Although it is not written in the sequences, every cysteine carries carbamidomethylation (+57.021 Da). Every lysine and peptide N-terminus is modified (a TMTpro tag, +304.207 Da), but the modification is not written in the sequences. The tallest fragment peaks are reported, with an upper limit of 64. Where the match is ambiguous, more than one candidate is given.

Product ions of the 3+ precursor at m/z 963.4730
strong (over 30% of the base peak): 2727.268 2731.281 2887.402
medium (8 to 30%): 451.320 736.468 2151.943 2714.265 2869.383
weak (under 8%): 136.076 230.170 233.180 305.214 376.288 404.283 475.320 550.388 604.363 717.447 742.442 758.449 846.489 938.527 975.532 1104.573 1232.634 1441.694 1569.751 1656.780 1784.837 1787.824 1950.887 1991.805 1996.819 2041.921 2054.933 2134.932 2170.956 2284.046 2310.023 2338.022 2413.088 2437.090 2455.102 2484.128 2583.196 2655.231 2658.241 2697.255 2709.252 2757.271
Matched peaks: none made
Potential peptides: no confident match

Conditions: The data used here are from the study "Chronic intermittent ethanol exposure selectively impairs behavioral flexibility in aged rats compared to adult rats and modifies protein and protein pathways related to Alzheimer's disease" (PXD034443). The origin of the sample is Rattus norvegicus. The sample: material: hippocampus; time: young adult (8 weeks old at start); tmt mix: ethanol gavage and water gavage rats; fraction: 15. Protease for the digest: trypsin. The experiment used Q Exactive HF as its mass spectrometer.